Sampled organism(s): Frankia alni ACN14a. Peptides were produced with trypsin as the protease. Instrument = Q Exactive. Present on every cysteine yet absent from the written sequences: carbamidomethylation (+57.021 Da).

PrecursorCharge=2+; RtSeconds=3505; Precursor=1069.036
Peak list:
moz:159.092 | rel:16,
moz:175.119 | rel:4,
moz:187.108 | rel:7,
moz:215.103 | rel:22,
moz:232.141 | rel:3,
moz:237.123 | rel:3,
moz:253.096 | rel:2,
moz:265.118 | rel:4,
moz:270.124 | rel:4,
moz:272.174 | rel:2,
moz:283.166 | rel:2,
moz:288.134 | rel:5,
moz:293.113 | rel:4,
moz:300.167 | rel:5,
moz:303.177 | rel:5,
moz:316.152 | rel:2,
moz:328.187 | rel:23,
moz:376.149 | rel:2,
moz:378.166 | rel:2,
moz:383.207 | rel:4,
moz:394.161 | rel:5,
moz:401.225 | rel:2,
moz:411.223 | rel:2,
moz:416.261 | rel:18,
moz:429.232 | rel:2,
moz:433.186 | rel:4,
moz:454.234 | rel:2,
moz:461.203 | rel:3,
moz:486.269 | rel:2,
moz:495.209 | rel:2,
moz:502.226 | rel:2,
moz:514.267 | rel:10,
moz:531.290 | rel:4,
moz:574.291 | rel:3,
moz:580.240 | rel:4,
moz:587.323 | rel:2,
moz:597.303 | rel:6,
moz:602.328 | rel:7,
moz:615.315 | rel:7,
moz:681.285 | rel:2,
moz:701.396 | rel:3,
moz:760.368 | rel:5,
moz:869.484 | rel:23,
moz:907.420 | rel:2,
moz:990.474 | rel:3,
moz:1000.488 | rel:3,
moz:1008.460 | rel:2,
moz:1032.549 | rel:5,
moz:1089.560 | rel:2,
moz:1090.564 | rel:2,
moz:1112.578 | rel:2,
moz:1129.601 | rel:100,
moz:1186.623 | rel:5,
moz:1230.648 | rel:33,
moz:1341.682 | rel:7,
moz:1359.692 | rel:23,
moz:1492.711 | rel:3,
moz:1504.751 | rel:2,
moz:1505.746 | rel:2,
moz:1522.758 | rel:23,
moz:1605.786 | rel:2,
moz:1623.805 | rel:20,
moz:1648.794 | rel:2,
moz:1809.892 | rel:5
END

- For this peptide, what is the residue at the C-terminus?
  Arginine, symbol R.

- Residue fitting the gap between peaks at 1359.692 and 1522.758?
  They sit 163.066 apart, and that matches tyrosine (Y) (residue mass 163.063).

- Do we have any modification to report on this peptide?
  No, there is none to report.

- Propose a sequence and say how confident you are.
  DVIWTYETPYPAVADIAGR
Match probability: 0.99

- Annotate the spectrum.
  159.092: imm(W), 175.119: y_1, 187.108: a_2, 215.103: b_2, 232.141: y_2, 237.123: int. TY-28, 265.118: int. TY, 270.124: int. WT-18, 288.134: int. WT, 293.113: int. YE, 303.177: y_3, 328.187: b_3, 376.149: int. TYE-18, 394.161: int. TYE, 416.261: y_4, 486.269: a_4, 495.209: int. TYET, 514.267: b_4, 531.290: y_5, 580.240: int. WTYE, 587.323: a_5, 597.303: b_5-18, 602.328: y_6, 615.315: b_5, 701.396: y_7, 760.368: b_6-18, 869.484: y_9, 907.420: b_7, 1008.460: b_8, 1032.549: y_10, 1112.578: y_11-17, 1129.601: y_11, 1230.648: y_12, 1341.682: y_13-18, 1359.692: y_13, 1504.751: y_14-18, 1505.746: y_14-18 isotope, 1522.758: y_14, 1605.786: y_15-18, 1623.805: y_15, 1809.892: y_16

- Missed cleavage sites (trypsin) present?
  None were missed.

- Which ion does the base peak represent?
  It is y_11 at m/z 1129.601: the last 11 residues (PYPAVADIAGR), charge 1+.

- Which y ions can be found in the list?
  y1, y2, y3, y4, y5, y6, y7, y9, y10, y11, y12, y13, y14, y15 and y16.